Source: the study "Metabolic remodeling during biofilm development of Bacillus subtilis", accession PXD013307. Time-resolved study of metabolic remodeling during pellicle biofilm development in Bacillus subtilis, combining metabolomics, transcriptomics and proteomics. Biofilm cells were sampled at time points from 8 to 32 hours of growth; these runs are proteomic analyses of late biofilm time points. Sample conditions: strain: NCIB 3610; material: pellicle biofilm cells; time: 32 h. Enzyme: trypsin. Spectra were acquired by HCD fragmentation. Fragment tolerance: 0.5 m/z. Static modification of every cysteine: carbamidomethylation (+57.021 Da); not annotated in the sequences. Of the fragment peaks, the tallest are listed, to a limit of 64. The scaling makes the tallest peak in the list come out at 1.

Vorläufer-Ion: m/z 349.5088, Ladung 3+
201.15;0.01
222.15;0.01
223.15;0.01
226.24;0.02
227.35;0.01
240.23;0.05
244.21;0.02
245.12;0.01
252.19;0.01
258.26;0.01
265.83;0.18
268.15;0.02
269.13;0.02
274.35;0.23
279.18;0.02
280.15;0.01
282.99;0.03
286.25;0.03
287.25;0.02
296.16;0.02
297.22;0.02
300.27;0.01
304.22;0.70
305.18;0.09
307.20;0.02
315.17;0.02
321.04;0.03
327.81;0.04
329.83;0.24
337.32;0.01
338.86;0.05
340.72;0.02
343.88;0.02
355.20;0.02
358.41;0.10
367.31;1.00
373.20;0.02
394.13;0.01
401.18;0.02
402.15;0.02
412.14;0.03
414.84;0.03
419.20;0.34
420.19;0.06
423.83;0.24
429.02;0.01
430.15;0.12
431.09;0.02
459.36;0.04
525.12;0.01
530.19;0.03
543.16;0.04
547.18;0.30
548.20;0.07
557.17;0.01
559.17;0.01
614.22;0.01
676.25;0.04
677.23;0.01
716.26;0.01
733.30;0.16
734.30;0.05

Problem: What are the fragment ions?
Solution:
- y6++, 367.31
- y2, 304.22
- y3, 419.20
- y4, 547.18
- y5-H2O++, 329.83
- y7++, 423.83
- y4++, 274.35
- y6, 733.30
- y4 iso1, 548.20
- y3 iso1, 420.19
- y5++, 338.86
- y6 iso1, 734.30
- y5, 676.25
- y8++, 459.36
- y4-NH3, 530.19
- b3-H2O, 296.16
- y5 iso1, 677.23

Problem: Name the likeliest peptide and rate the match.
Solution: EALGEKDER
How sure: near certain, 99%

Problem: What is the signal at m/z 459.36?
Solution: At m/z 459.36: y8++, corresponding to the last 8 residues (ALGEKDER), charge 2+.

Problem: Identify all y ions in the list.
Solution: y2, y3, y4, y5, y6, y7 and y8.

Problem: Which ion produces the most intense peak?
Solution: Peak m/z 367.31 -> y6++: the last 6 residues (GEKDER), charge 2+.